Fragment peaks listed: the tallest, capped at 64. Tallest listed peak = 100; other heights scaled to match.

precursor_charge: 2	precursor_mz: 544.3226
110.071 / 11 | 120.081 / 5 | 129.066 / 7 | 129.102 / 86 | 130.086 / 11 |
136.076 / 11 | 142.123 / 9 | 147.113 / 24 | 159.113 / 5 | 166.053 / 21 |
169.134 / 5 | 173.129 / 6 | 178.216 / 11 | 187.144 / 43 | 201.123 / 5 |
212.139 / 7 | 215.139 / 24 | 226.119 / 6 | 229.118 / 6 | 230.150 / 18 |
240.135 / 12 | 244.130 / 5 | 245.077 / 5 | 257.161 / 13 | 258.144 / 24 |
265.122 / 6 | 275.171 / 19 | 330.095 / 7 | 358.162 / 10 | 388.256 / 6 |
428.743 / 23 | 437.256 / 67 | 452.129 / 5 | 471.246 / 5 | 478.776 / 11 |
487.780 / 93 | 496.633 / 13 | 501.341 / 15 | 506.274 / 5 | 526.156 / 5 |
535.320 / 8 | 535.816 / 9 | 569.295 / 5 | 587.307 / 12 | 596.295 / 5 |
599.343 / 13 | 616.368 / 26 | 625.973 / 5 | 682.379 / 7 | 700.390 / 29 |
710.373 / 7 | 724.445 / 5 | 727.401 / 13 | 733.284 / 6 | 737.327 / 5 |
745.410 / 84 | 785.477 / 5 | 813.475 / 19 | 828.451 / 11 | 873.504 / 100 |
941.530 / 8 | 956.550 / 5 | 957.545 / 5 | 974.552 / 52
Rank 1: ITKEDLIQK
Confidence: 99%
Mods: none | Calculated monoisotopic mass: 1086.6285 Da | Matched intensity: 81% | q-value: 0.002 | Protein: Ubiquitin carboxyl-terminal hydrolase 33 (USP33, Q8TEY7) | Position in protein: 48-56 | Protein's organism: Homo sapiens | Measured neutral mass: 1086.631 Da
Annotation:
110.071 / 11 unassigned | 120.081 / 5 unassigned | 129.066 / 7 unassigned | 129.102 / 86 y1-H2O | 130.086 / 11 y1-NH3 |
136.076 / 11 unassigned | 142.123 / 9 unassigned | 147.113 / 24 y1 | 159.113 / 5 unassigned | 166.053 / 21 unassigned |
169.134 / 5 unassigned | 173.129 / 6 unassigned | 178.216 / 11 unassigned | 187.144 / 43 a2 | 201.123 / 5 internal DL-CO |
212.139 / 7 internal TK-H2O | 215.139 / 24 b2 | 226.119 / 6 unassigned | 229.118 / 6 internal DL | 230.150 / 18 internal TK |
240.135 / 12 unassigned | 244.130 / 5 unassigned | 245.077 / 5 internal ED | 257.161 / 13 y2-H2O | 258.144 / 24 y2-NH3 |
265.122 / 6 unassigned | 275.171 / 19 y2 | 330.095 / 7 unassigned | 358.162 / 10 internal EDL | 388.256 / 6 y3 |
428.743 / 23 y7-NH3 2+ | 437.256 / 67 y7 2+ | 452.129 / 5 unassigned | 471.246 / 5 internal EDLI | 478.776 / 11 y8-H2O 2+ |
487.780 / 93 y8 2+ | 496.633 / 13 unassigned | 501.341 / 15 y4 | 506.274 / 5 unassigned | 526.156 / 5 unassigned |
535.320 / 8 parent-H2O 2+ | 535.816 / 9 unassigned | 569.295 / 5 b5-H2O | 587.307 / 12 b5 | 596.295 / 5 unassigned |
599.343 / 13 y5-NH3 | 616.368 / 26 y5 | 625.973 / 5 unassigned | 682.379 / 7 b6-H2O | 700.390 / 29 b6 |
710.373 / 7 unassigned | 724.445 / 5 unassigned | 727.401 / 13 y6-H2O | 733.284 / 6 unassigned | 737.327 / 5 unassigned |
745.410 / 84 y6 | 785.477 / 5 a7 | 813.475 / 19 b7 | 828.451 / 11 unassigned | 873.504 / 100 y7 |
941.530 / 8 b8 | 956.550 / 5 y8-H2O | 957.545 / 5 y8-H2O isotope | 974.552 / 52 y8

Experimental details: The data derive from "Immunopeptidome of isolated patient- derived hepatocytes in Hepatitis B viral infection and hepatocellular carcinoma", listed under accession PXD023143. The sample derives from Homo sapiens. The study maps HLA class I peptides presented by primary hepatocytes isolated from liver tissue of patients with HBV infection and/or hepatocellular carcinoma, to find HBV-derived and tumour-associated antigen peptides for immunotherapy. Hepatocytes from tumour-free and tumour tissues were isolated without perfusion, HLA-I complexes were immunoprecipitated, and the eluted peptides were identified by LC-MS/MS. Experimental condition: extract: HLA-I bound peptides (immunoprecipitation). The peptides were analyzed without enzymatic digestion. The peptide ions were fragmented by HCD; the mass spectrometer was Orbitrap Fusion Lumos.